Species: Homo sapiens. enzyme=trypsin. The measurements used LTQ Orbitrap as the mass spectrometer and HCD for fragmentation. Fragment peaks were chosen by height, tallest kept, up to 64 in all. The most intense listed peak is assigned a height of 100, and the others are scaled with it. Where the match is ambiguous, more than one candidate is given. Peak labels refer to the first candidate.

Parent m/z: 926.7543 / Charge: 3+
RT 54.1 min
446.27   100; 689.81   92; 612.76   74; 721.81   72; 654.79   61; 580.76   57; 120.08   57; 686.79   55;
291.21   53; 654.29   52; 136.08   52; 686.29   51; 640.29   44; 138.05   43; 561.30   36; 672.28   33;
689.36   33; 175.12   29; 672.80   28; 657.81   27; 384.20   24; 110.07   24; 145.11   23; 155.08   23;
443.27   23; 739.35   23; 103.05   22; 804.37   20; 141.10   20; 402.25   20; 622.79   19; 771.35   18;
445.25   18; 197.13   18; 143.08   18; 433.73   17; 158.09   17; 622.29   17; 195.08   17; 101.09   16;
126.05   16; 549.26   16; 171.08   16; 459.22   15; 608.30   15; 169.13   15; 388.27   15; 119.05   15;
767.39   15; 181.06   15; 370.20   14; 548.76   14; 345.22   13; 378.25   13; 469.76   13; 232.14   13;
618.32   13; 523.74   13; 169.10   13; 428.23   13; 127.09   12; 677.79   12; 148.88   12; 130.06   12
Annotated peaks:
y(1) 175.12
y(2) 232.14
y(3) 345.22
y(4) 446.27
y(5) 561.30
y(6) 689.36
b(8)^2 612.76
b(9)^2 686.29
b(10)^2 721.81
b(11)^2 771.35
y(1)-NH3 158.09
b(9)-NH3^2 677.79
immonium F 120.08
immonium Y 136.08
tag ion 145.11
b(9)^2 iso1 686.79
ID: [iTRAQ4plex]-QM[Oxidation]REM[Oxidation]EENFAVEAANYQDTIGR
Conf.: 0.90
Modifications: an iTRAQ 4-plex tag on the N-terminus, oxidation on M2 and oxidation on M5
Error: -3.5 ppm
Backbone bonds with an ion: 10 of 21
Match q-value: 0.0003
Protein's organism: Homo sapiens
Precursor neutral mass: 2777.241 Da